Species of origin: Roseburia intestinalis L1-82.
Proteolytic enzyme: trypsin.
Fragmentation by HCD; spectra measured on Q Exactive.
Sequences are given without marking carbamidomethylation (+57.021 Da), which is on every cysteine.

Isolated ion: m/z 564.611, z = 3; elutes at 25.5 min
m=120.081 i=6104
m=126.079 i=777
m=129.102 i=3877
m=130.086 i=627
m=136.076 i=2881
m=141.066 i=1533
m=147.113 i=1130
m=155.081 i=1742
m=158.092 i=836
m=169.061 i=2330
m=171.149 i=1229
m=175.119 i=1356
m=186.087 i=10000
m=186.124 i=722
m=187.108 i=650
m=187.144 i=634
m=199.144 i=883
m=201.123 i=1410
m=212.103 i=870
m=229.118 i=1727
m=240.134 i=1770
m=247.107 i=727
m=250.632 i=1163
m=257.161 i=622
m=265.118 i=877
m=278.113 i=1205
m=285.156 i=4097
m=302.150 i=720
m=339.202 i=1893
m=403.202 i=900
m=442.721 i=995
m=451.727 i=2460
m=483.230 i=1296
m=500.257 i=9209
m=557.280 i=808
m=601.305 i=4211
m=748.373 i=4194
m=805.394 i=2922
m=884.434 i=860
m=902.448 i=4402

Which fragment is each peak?
y1+	175.119
y3+	403.202
y4+	500.257
y4++	250.632
y5+	601.305
y6+	748.373
y7+	805.394
y8+	902.448
y8++	451.727
b2+	186.087
b3+	285.156
y4-NH3+	483.230
y8-H2O+	884.434
y8-H2O++	442.721
b2-NH3+	169.061
a2+	158.092
a3+	257.161
internal PG	155.081
internal VV-CO	171.149
internal VV	199.144
internal VE-CO	201.123
internal NP	212.103
internal VE	229.118
internal YN	278.113
internal PGF	302.150
imm(F)	120.081
imm(Y)	136.076

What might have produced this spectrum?
ANVVEYNPGFTPNNR [99%]

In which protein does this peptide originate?
Caffeyl-CoA reductase-Etf complex subunit CarE (etfA, C7G573), residues 193 to 207.

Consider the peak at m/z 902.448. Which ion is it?
That peak, m/z 902.448, is y8+: the last 8 residues (PGFTPNNR), charge 1+.